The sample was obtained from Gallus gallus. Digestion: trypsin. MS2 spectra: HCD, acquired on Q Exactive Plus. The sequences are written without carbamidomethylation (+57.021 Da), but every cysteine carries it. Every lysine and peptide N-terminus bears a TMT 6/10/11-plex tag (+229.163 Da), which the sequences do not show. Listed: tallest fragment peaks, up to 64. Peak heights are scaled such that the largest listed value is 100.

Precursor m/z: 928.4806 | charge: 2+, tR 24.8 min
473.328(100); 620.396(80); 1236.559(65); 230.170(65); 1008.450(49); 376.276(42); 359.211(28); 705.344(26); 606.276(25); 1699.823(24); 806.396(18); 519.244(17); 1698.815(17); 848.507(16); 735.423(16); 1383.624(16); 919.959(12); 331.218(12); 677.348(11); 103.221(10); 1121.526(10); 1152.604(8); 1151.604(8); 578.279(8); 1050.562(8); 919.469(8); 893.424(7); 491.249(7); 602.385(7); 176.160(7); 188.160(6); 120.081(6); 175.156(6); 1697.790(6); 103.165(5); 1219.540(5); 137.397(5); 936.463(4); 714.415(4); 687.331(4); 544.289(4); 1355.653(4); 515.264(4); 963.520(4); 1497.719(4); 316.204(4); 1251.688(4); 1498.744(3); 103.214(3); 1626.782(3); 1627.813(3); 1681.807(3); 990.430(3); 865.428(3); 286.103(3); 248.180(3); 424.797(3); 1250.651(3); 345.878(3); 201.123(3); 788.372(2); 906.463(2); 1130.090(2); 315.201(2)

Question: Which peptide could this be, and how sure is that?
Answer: ECSVTSDIDFPK 99%

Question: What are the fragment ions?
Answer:
ion	m/z
y1	376.276
y2	473.328
y3	620.396
y4	735.423
y5	848.507
y7	1050.562
y8	1151.604
b1	359.211
b2	519.244
b3	606.276
b4	705.344
b5	806.396
b6	893.424
b7	1008.450
b8	1121.526
b9	1236.559
b10	1383.624
y3-H2O	602.385
b4-H2O	687.331
b5-H2O	788.372
b7-H2O	990.430
a1	331.218
a2	491.249
a3	578.279
a4	677.348
a6	865.428
p-H2O 2+	919.469
p-NH3 2+	919.959
internal VT	201.123
imm F	120.081
intact tag	230.170
y8 isotope	1152.604

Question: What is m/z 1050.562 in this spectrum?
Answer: The peak at m/z 1050.562 comes from y7, that is, the last 7 residues (SDIDFPK), charge 1+.

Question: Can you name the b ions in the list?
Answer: b1, b2, b3, b4, b5, b6, b7, b8, b9 and b10.